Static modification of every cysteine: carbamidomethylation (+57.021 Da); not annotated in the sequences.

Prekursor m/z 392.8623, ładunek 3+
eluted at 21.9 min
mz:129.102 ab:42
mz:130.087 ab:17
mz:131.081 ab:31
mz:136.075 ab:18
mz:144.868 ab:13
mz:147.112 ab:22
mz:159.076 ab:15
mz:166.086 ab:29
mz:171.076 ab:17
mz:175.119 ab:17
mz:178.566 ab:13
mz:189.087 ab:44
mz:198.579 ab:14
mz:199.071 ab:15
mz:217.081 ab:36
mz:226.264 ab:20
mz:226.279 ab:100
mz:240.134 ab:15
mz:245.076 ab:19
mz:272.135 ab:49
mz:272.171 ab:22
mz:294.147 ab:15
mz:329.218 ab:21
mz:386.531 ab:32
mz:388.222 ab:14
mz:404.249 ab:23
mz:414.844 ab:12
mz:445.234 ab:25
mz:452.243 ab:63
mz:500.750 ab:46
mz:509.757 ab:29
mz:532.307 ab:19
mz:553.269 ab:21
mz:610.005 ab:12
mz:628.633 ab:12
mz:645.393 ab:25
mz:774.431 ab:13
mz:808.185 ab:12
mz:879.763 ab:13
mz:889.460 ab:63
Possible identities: {"ASEDELQKEK": "high"}
Modifications: none | Molecular formula: C48H81N13O21 | Precursor error: -1.6 ppm | Matched intensity: 38% | Protein: malate dehydrogenase (NADP(+)) (NADP-mdh, Q9FNS5) | Position in protein: 378-387 | Measured neutral mass: 1175.565 Da
What each peak is: 129.102 y(1)-H2O; 130.087 y(1)-NH3; 131.081 a(2); 147.112 y(1); 159.076 b(2); 404.249 y(3); 445.234 y(7)^2; 500.750 y(8)-H2O^2; 509.757 y(8)^2; 532.307 y(4); 553.269 y(9)^2; 645.393 y(5); 774.431 y(6); 889.460 y(7)

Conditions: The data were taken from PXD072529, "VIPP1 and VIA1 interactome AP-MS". Species listed for the study: Synechocystis sp. PCC 6803 and Chlamydomonas reinhardtii. Sample details: extract: co-immunoprecipitation eluate, in-gel trypsin digest. Proteins were digested with trypsin. Peptide fragmentation: HCD.